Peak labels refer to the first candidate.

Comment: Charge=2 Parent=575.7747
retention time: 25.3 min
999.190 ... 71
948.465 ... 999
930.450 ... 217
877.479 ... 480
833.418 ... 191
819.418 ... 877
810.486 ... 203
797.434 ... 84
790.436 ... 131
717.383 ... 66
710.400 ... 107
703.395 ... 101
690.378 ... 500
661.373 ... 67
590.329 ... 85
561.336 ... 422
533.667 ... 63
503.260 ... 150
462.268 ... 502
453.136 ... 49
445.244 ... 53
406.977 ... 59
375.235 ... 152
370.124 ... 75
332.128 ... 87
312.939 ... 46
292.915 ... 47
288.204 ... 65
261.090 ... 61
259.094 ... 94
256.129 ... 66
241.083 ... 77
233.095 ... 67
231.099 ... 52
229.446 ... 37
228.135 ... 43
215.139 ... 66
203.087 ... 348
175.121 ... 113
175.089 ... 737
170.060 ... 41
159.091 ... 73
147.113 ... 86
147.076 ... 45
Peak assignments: 175.121 [y1 +R]; 288.204 [y2 +L]; 375.235 [y3 +S]; 462.268 [y4 +S]; 561.336 [y5 +V]; 690.378 [y6 +E]; 819.418 [y7 +E]; 948.465 [y8 +E]; 203.087 [b2 +AM]; 332.128 [b3 +E]; 445.244 [y4-NH3]; 930.450 [y8-H2O]; 175.089 [a2]; 231.099 [int(EE-CO)]; 233.095 [int(ME-CO)]; 241.083 [int(EE-H2O)]; 259.094 [int(EE)]; 261.090 [int(ME)]
Sequences that fit: {"AMEEEVSSLR": "99%"}
Mass error: +1.1 ppm
Intensity explained: 68%

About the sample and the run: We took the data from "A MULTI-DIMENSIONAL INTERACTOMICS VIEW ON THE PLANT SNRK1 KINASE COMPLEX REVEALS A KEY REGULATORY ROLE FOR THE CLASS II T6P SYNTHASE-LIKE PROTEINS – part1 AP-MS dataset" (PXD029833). Species: Arabidopsis thaliana. enzyme=trypsin.